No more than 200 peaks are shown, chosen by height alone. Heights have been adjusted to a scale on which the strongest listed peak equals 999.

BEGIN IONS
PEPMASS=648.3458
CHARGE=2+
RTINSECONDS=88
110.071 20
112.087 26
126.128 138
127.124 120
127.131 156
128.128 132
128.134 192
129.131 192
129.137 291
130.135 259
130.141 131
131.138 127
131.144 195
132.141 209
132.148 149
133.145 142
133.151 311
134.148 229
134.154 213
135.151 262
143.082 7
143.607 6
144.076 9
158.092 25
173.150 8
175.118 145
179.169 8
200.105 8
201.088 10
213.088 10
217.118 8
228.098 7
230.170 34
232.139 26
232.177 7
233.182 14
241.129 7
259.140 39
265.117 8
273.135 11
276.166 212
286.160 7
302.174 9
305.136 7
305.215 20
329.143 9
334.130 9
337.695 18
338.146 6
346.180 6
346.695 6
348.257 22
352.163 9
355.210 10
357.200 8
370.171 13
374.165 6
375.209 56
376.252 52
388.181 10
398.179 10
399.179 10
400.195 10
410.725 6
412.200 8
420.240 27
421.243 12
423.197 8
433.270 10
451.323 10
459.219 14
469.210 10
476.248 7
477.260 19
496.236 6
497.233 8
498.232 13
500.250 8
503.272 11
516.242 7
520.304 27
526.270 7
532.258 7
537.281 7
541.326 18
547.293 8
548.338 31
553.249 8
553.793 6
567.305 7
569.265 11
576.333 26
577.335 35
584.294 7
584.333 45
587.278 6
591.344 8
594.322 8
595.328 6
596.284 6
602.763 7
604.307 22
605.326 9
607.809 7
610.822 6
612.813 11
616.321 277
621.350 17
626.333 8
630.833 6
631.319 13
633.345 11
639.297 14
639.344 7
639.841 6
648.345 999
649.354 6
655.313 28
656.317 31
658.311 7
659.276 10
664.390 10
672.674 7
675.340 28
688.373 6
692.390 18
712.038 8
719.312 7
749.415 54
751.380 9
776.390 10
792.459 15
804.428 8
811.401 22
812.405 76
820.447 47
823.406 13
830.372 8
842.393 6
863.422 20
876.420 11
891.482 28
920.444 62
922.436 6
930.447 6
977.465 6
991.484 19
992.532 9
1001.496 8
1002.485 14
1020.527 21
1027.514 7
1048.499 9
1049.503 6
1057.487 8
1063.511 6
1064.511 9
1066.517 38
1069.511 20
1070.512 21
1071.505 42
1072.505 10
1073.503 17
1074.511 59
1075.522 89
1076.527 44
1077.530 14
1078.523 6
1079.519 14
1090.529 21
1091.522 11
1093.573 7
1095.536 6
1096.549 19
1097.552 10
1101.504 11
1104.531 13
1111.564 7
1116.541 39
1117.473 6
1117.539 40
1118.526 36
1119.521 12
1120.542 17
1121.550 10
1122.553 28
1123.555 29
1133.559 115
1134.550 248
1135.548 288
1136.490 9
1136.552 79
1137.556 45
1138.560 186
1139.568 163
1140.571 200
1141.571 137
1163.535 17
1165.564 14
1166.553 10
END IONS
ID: [TMTpro]-AGSTAGAAETR
Conf.: 0.99
Molecular formula: C46[13C]7H91N15[15N]2O20 | Calculated monoisotopic mass: 1294.6802 Da | Backbone bonds with an ion: 10 of 10 | Protein: Paralemmin-1 (PALM, O75781) | Position in protein: 247-257 | Cleavage: one end was not made by the enzyme | Order not fixed by the main ion series: none
Annotation: 175.118 = y1 | 276.166 = y2 | 476.248 = y4 | 604.307 = y6 | 675.340 = y7 | 776.390 = y8 | 863.422 = y9 | 920.444 = y10 | 376.252 = b1 | 433.270 = b2 | 520.304 = b3 | 621.350 = b4 | 692.390 = b5 | 749.415 = b6 | 820.447 = b7 | 891.482 = b8 | 1020.527 = b9 | 158.092 = y1-NH3 | 259.140 = y2-NH3 | 388.181 = y3-NH3 | 459.219 = y4-NH3 | 587.278 = y6-NH3 | 658.311 = y7-NH3 | 348.257 = a1 | 664.390 = a5 | 992.532 = a9 | 639.344 = precursor-H2O 2+ | 648.345 = precursor 2+ | 329.143 = internal GAAE | 112.087 = imm(R-NH3) | 305.215 = whole tag | 126.128 = reporter | 127.124 = reporter | 127.131 = reporter | 128.128 = reporter | 128.134 = reporter | 129.131 = reporter | 129.137 = reporter | 130.135 = reporter | 130.141 = reporter | 131.138 = reporter | 131.144 = reporter | 132.141 = reporter | 132.148 = reporter | 133.145 = reporter | 133.151 = reporter | 134.148 = reporter | 134.154 = reporter | 135.151 = reporter | 639.841 = precursor-H2O 2+ iso1

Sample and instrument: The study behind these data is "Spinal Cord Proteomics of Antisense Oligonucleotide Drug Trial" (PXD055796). The specimen is from Homo sapiens. Recorded for this sample: run type: fraction series; material: spinal cord tissue; extract: high-pH reversed-phase peptide fraction; fraction: 43. Protease: trypsin. The fragmentation method was HCD, and the measurements were made on Orbitrap Astral.